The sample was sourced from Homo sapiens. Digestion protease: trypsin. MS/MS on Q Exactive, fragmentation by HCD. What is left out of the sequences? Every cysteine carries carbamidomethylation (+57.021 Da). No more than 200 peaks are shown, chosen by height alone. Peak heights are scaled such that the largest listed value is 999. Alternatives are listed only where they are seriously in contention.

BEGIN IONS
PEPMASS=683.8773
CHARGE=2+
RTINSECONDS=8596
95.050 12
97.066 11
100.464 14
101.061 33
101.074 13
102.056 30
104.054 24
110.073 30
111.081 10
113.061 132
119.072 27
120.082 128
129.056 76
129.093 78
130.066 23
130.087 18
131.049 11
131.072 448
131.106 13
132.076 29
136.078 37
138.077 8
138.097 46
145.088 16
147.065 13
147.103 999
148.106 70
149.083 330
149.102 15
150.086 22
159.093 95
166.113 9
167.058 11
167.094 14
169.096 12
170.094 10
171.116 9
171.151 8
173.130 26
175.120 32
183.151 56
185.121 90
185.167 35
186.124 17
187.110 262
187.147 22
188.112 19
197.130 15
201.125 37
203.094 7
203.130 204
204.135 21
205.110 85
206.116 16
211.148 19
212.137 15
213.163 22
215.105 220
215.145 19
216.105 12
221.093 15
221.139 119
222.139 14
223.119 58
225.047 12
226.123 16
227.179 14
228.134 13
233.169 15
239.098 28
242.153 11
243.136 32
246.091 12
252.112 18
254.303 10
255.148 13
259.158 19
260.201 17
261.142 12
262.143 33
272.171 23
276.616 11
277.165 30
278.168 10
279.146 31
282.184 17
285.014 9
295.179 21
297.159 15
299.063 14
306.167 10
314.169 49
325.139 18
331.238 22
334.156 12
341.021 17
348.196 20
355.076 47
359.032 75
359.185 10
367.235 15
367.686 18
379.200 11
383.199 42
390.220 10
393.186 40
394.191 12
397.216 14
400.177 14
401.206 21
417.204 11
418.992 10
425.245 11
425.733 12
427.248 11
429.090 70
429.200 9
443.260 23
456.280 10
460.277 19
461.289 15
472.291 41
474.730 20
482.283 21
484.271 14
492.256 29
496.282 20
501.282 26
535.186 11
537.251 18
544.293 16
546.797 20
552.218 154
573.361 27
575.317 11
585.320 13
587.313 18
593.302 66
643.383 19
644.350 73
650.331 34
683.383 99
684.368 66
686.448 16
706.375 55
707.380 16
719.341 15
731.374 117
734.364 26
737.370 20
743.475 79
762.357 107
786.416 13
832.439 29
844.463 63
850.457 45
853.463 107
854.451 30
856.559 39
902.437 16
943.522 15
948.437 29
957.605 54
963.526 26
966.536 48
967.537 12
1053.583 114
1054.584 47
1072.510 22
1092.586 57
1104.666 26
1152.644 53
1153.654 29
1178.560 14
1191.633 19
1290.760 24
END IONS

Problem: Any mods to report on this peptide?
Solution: No, none to report.

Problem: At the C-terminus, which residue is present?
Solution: The residue is lysine (K).

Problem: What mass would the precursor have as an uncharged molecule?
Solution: Applying (m/z − 1.00728) × 2 yields 1365.740 Da.

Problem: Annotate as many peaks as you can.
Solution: y2 +DK at 262.143; y3 +M at 393.186; y4 +V at 492.256; y5 +T at 593.302; y6 +I at 706.375; y7 +F at 853.463; y8 +L at 966.536; y9 +S at 1053.583; y10 +V at 1152.644; b2 +DV at 215.105; b3 +V at 314.169; b4 +S at 401.206; y1-NH3 at 130.087; b4-H2O at 383.199; b5-H2O at 496.282; a2 at 187.110; int SLF at 348.196; imm M at 104.054; imm F at 120.082; a2 iso1 at 188.112; b2 iso1 at 216.105; y3 iso1 at 394.191; y6 iso1 at 707.380; y8 iso1 at 967.537; y9 iso1 at 1054.584; y10 iso1 at 1153.654

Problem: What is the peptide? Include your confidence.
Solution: {"DVVSLFITVMDK": 0.99}

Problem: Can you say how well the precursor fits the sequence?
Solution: The mass error is +13.6 ppm, as the calculated m/z is 683.8680.